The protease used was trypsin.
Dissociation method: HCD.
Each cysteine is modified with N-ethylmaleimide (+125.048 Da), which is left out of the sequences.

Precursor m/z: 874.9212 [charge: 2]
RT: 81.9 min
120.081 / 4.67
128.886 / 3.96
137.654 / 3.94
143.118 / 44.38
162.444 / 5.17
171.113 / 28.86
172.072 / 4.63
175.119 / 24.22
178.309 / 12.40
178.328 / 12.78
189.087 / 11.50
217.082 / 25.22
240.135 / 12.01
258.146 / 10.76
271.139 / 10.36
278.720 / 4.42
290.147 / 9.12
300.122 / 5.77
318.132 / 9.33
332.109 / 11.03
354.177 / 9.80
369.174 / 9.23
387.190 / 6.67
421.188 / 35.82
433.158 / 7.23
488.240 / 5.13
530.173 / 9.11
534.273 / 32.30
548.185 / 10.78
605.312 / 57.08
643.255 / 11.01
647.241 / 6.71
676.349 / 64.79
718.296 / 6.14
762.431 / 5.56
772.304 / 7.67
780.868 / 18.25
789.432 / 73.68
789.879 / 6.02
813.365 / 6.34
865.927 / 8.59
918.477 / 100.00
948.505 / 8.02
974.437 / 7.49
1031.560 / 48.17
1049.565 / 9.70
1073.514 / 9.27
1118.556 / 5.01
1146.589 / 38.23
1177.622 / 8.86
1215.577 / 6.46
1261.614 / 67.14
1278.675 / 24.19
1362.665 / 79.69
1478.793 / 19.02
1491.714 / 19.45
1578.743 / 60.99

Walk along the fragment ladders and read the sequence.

The precursor, m/z 874.9212 with charge state 2+, has neutral mass 1747.828 Da.

y ions, from the C-terminus, starting at water plus a proton (19.018):
y1 175.119: +156.101 = R
y2 290.147: +115.028 = D
y3 421.188: +131.041 = M
y4 534.273: +113.085 = L/I
y5 605.312: +71.039 = A
y6 676.349: +71.037 = A
y7 789.432: +113.083 = L/I
y8 918.477: +129.045 = E
y9 1031.560: +113.083 = L/I
y10 1146.589: +115.029 = D
y11 1261.614: +115.025 = D
y12 1362.665: +101.051 = T
y13 1491.714: +129.049 = E
y14 1578.743: +87.029 = S
Delta (MH+ - last y): 170.09 = tentatively A + V, or G + L/I, order unknown

We read the b series from the N-terminus, starting from a proton (1.007):
b2 171.113: +170.106 = tentatively A + V, or G + L/I, order unknown
b3 258.146: +87.033 = S
b4 387.190: +129.044 = E
b5 488.240: +101.050 = T
b7 718.296: +230.056 = maybe D + D
b ion 1073.514: +355.218 = residues left unassigned
b ion 1215.577: +142.063 = maybe A + A

These singly charged ions give only part of the sequence: [gap 170.106]SETDDLELAALMDR. I and L are not distinguished.

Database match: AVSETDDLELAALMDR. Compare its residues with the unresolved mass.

The gap of 170.106 is AV, calculated 170.106.
Total: 1747.830 Da calculated, 1747.828 Da from the precursor.

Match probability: 99%
Interpreted peaks:
a2	143.118
b2	171.113
y1	175.119
int SE-CO	189.087
int SE	217.082
b3-H2O	240.135
b3	258.146
y2	290.147
int SET-H2O	300.122
int SET	318.132
int TDD	332.109
b4	387.190
y3	421.188
int SETD	433.158
b5	488.240
y4	534.273
y5	605.312
y6	676.349
b7	718.296
y14-H2O²⁺	780.868
y7	789.432
y14²⁺	789.879
b8-H2O	813.365
precursor-H2O²⁺	865.927
y8	918.477
y9	1031.560
b10	1073.514
y10	1146.589
b12	1215.577
y11	1261.614
y12	1362.665
y13	1491.714
y14	1578.743